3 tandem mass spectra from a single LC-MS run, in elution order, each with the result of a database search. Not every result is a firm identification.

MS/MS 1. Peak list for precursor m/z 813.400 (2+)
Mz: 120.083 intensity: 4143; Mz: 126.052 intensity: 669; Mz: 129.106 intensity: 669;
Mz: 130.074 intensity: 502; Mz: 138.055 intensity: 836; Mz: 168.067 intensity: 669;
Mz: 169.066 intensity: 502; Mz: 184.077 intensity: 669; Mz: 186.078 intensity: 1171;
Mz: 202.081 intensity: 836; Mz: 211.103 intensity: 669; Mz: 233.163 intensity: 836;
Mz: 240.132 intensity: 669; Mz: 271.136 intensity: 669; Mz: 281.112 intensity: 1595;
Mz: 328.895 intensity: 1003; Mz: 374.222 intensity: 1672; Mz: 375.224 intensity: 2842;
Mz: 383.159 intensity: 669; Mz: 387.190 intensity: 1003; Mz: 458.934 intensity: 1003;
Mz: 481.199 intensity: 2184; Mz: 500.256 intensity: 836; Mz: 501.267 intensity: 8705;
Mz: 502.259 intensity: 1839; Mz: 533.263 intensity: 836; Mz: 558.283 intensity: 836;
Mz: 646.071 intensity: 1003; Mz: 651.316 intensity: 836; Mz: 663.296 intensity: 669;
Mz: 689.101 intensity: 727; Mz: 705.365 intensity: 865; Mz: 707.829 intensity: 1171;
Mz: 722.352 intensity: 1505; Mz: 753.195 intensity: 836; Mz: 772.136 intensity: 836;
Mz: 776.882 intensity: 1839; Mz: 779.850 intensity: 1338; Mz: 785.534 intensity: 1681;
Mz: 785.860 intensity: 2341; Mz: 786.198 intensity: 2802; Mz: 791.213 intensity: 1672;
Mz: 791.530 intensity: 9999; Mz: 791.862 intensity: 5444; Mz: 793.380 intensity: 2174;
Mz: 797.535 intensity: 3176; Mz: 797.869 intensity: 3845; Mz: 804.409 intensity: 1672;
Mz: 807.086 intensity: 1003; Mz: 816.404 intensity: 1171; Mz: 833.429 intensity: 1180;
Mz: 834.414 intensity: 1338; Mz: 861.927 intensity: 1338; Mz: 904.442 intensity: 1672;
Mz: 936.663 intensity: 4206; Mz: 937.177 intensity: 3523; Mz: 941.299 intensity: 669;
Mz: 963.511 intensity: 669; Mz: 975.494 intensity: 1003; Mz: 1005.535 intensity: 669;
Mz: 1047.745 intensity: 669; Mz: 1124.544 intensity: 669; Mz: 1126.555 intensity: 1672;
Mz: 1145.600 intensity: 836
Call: ANNTVYGLAAGIFSNN (confidence 40%); something unlisted (confidence 60%)
Labelled peaks:
Mz: 120.083 intensity: 4143 id: Imm-F; Mz: 126.052 intensity: 669 id: ?; Mz: 129.106 intensity: 669 id: ?;
Mz: 130.074 intensity: 502 id: ?; Mz: 138.055 intensity: 836 id: ?; Mz: 168.067 intensity: 669 id: ?;
Mz: 169.066 intensity: 502 id: ?; Mz: 184.077 intensity: 669 id: ?; Mz: 186.078 intensity: 1171 id: ?;
Mz: 202.081 intensity: 836 id: ?; Mz: 211.103 intensity: 669 id: ?; Mz: 233.163 intensity: 836 id: ?;
Mz: 240.132 intensity: 669 id: ?; Mz: 271.136 intensity: 669 id: ?; Mz: 281.112 intensity: 1595 id: ?;
Mz: 328.895 intensity: 1003 id: ?; Mz: 374.222 intensity: 1672 id: ?; Mz: 375.224 intensity: 2842 id: ?;
Mz: 383.159 intensity: 669 id: ?; Mz: 387.190 intensity: 1003 id: ?; Mz: 458.934 intensity: 1003 id: ?;
Mz: 481.199 intensity: 2184 id: y(4); Mz: 500.256 intensity: 836 id: b(5); Mz: 501.267 intensity: 8705 id: ?;
Mz: 502.259 intensity: 1839 id: ?; Mz: 533.263 intensity: 836 id: ?; Mz: 558.283 intensity: 836 id: ?;
Mz: 646.071 intensity: 1003 id: ?; Mz: 651.316 intensity: 836 id: y(6); Mz: 663.296 intensity: 669 id: ?;
Mz: 689.101 intensity: 727 id: ?; Mz: 705.365 intensity: 865 id: ?; Mz: 707.829 intensity: 1171 id: ?;
Mz: 722.352 intensity: 1505 id: y(7); Mz: 753.195 intensity: 836 id: ?; Mz: 772.136 intensity: 836 id: ?;
Mz: 776.882 intensity: 1839 id: ?; Mz: 779.850 intensity: 1338 id: ?; Mz: 785.534 intensity: 1681 id: ?;
Mz: 785.860 intensity: 2341 id: ?; Mz: 786.198 intensity: 2802 id: ?; Mz: 791.213 intensity: 1672 id: ?;
Mz: 791.530 intensity: 9999 id: ?; Mz: 791.862 intensity: 5444 id: ?; Mz: 793.380 intensity: 2174 id: y(8);
Mz: 797.535 intensity: 3176 id: ?; Mz: 797.869 intensity: 3845 id: ?; Mz: 804.409 intensity: 1672 id: parent-H2O^2+;
Mz: 807.086 intensity: 1003 id: ?; Mz: 816.404 intensity: 1171 id: b(8)-NH3; Mz: 833.429 intensity: 1180 id: b(8);
Mz: 834.414 intensity: 1338 id: ?; Mz: 861.927 intensity: 1338 id: ?; Mz: 904.442 intensity: 1672 id: b(9);
Mz: 936.663 intensity: 4206 id: ?; Mz: 937.177 intensity: 3523 id: ?; Mz: 941.299 intensity: 669 id: ?;
Mz: 963.511 intensity: 669 id: ?; Mz: 975.494 intensity: 1003 id: b(10); Mz: 1005.535 intensity: 669 id: ?;
Mz: 1047.745 intensity: 669 id: ?; Mz: 1124.544 intensity: 669 id: ?; Mz: 1126.555 intensity: 1672 id: y(11);
Mz: 1145.600 intensity: 836 id: b(12)

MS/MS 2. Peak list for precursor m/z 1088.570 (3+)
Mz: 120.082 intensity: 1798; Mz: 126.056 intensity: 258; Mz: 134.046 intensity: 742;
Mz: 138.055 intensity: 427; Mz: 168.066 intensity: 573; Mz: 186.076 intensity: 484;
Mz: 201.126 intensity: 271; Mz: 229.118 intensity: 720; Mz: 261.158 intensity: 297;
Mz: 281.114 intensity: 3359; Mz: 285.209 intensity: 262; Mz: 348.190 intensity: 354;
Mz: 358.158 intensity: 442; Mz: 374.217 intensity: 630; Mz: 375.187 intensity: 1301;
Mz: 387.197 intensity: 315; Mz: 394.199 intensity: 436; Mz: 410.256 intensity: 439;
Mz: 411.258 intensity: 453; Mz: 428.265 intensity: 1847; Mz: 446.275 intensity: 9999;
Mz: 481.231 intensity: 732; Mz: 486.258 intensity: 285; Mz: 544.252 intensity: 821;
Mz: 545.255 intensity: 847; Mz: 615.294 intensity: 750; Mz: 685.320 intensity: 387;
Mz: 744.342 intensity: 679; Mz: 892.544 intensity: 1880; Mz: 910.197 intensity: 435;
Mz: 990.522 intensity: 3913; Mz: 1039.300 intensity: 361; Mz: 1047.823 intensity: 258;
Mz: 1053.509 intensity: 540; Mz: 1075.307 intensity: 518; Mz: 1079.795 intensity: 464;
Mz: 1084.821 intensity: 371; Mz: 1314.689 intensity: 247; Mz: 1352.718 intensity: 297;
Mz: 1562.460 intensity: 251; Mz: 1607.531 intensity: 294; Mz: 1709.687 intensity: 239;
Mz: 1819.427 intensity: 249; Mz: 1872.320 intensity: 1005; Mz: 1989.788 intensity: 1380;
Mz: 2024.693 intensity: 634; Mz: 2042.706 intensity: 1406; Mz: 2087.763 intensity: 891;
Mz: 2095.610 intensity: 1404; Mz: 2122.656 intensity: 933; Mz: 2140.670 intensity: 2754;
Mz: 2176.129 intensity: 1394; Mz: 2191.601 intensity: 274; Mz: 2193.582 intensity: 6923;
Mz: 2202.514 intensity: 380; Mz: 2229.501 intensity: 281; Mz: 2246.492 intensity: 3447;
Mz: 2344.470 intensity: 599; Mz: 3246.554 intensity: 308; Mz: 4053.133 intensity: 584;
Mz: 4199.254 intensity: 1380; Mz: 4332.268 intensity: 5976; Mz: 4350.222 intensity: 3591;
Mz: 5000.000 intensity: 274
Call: none found

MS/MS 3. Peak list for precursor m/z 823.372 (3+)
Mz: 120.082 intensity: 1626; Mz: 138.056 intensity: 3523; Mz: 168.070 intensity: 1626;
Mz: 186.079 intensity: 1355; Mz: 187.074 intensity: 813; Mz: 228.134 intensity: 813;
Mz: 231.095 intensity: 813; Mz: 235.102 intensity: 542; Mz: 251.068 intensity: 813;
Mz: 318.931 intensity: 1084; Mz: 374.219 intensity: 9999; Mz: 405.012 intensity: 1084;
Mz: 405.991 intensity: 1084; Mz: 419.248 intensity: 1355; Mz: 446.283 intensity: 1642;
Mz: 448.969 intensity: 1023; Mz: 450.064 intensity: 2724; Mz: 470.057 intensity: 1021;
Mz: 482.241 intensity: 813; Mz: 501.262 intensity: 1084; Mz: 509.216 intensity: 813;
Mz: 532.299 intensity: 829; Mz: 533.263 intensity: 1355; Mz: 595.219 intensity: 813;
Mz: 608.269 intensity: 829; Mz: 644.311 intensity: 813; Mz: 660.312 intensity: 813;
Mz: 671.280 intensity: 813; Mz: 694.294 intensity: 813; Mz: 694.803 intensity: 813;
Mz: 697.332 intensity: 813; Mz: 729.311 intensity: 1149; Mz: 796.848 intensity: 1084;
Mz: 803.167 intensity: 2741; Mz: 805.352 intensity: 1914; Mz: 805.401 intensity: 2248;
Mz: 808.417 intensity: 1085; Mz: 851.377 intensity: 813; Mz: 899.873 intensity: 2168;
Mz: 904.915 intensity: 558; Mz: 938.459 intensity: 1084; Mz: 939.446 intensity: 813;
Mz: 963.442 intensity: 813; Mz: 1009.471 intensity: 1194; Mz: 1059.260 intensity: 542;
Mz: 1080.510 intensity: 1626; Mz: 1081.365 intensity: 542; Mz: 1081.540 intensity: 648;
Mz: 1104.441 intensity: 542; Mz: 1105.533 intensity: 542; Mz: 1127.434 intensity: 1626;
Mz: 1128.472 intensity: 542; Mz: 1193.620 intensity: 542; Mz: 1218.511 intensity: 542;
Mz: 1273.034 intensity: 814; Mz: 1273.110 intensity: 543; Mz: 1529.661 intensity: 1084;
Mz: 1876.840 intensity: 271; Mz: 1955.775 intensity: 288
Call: HDGQAVTC(cam)EEFLAAMFDANNVK at M+1 (confidence 90%)
Labelled peaks:
Mz: 120.082 intensity: 1626 id: Imm-F; Mz: 138.056 intensity: 3523 id: ?; Mz: 168.070 intensity: 1626 id: ?;
Mz: 186.079 intensity: 1355 id: ?; Mz: 187.074 intensity: 813 id: ?; Mz: 228.134 intensity: 813 id: ?;
Mz: 231.095 intensity: 813 id: ?; Mz: 235.102 intensity: 542 id: ?; Mz: 251.068 intensity: 813 id: ?;
Mz: 318.931 intensity: 1084 id: ?; Mz: 374.219 intensity: 9999 id: ?; Mz: 405.012 intensity: 1084 id: ?;
Mz: 405.991 intensity: 1084 id: ?; Mz: 419.248 intensity: 1355 id: ?; Mz: 446.283 intensity: 1642 id: ?;
Mz: 448.969 intensity: 1023 id: ?; Mz: 450.064 intensity: 2724 id: ?; Mz: 470.057 intensity: 1021 id: ?;
Mz: 482.241 intensity: 813 id: ?; Mz: 501.262 intensity: 1084 id: ?; Mz: 509.216 intensity: 813 id: b(5);
Mz: 532.299 intensity: 829 id: ?; Mz: 533.263 intensity: 1355 id: ?; Mz: 595.219 intensity: 813 id: ?;
Mz: 608.269 intensity: 829 id: b(6); Mz: 644.311 intensity: 813 id: ?; Mz: 660.312 intensity: 813 id: ?;
Mz: 671.280 intensity: 813 id: ?; Mz: 694.294 intensity: 813 id: b(12)^2+; Mz: 694.803 intensity: 813 id: ?;
Mz: 697.332 intensity: 813 id: ?; Mz: 729.311 intensity: 1149 id: ?; Mz: 796.848 intensity: 1084 id: ?;
Mz: 803.167 intensity: 2741 id: ?; Mz: 805.352 intensity: 1914 id: ?; Mz: 805.401 intensity: 2248 id: ?;
Mz: 808.417 intensity: 1085 id: ?; Mz: 851.377 intensity: 813 id: ?; Mz: 899.873 intensity: 2168 id: ?;
Mz: 904.915 intensity: 558 id: ?; Mz: 938.459 intensity: 1084 id: y(8); Mz: 939.446 intensity: 813 id: ?;
Mz: 963.442 intensity: 813 id: ?; Mz: 1009.471 intensity: 1194 id: y(9); Mz: 1059.260 intensity: 542 id: ?;
Mz: 1080.510 intensity: 1626 id: y(10); Mz: 1081.365 intensity: 542 id: ?; Mz: 1081.540 intensity: 648 id: ?;
Mz: 1104.441 intensity: 542 id: ?; Mz: 1105.533 intensity: 542 id: ?; Mz: 1127.434 intensity: 1626 id: b(10);
Mz: 1128.472 intensity: 542 id: ?; Mz: 1193.620 intensity: 542 id: y(11); Mz: 1218.511 intensity: 542 id: ?;
Mz: 1273.034 intensity: 814 id: ?; Mz: 1273.110 intensity: 543 id: ?; Mz: 1529.661 intensity: 1084 id: b(14);
Mz: 1876.840 intensity: 271 id: ?; Mz: 1955.775 intensity: 288 id: ?

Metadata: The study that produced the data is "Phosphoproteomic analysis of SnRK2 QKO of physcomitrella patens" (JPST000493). Sample details: organism: Physcomitrella patens. The sample was digested using trypsin. Source instrument: TripleTOF 5600.